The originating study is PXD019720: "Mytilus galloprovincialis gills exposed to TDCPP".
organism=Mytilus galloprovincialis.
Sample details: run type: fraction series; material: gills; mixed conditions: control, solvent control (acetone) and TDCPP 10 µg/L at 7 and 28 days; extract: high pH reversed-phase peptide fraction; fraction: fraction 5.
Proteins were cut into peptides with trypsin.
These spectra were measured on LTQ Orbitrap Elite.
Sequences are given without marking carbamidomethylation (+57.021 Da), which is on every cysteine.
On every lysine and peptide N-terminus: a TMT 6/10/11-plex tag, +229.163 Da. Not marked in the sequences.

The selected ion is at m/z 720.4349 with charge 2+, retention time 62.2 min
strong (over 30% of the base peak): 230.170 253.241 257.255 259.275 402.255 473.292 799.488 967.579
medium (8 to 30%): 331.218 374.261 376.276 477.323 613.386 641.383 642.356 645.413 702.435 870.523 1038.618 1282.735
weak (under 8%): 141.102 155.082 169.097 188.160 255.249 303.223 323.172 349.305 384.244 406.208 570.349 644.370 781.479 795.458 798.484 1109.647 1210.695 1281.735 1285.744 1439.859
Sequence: TAAPAPGPATK
Reliability: high
PTMs: only the fixed ones | Calculated mass: 1438.8550 Da | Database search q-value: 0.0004 | Protein: Transglutaminase-like domain-containing protein (MGAL_10B086807, A0A8B6H439) | Organism: Mytilus galloprovincialis | Order taken from the database: P8-A9
Ions assigned:
m/z 141.102: internal AP-CO
m/z 155.082: internal PG
m/z 169.097: internal AP
m/z 230.170: whole tag
m/z 303.223: a1
m/z 323.172: internal PAPG
m/z 331.218: b1
m/z 374.261: a2
m/z 376.276: y1
m/z 384.244: b2-H2O
m/z 402.255: b2
m/z 473.292: b3
m/z 477.323: y2
m/z 570.349: b4
m/z 613.386: a5
m/z 641.383: b5
m/z 645.413: y4
m/z 702.435: y5
m/z 781.479: y6-H2O
m/z 795.458: b7
m/z 799.488: y6
m/z 870.523: y7
m/z 967.579: y8
m/z 1038.618: y9
m/z 1109.647: y10
m/z 1439.859: precursor